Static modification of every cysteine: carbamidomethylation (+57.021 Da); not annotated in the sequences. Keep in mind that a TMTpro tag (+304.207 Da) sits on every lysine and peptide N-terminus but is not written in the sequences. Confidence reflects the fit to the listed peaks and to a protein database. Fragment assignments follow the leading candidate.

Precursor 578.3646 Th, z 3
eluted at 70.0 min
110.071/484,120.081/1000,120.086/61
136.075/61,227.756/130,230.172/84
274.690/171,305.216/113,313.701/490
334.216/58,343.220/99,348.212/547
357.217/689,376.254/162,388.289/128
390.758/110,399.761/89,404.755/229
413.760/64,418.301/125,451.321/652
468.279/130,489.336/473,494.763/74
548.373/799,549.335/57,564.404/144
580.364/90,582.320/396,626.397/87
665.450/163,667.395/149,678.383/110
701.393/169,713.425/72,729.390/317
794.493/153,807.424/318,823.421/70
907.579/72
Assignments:
  451.321 y1
  564.404 y2
  665.450 y3
  794.493 y4
  907.579 y5
  376.254 b1
  489.336 b2
  626.397 b3
  313.701 b3 2+
  713.425 b4
  357.217 b4 2+
  413.760 b5 2+
  348.212 b4-H2O 2+
  404.755 b5-H2O 2+
  110.071 immonium H
  305.216 cleaved tag
Best hit: AIHSLIETLK, probability 0.99
PTMs: only the fixed ones
Calculated mass: 1732.0744 Da
Precursor mass error: -1.4 ppm
Backbone bonds with an ion: 9 of 9
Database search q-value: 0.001
Species: Homo sapiens
Observed mass: 1732.072 Da
Residues the ladder does not order: none

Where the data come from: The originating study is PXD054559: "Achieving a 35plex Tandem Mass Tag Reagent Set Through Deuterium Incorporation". The analysed material came from Homo sapiens. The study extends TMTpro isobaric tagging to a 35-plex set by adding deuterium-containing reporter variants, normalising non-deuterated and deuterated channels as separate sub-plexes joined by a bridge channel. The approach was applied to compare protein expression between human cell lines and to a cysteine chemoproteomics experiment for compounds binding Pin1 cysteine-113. Experimental condition: material: cells. Proteolytic enzyme: trypsin. MS2 fragmentation method: HCD.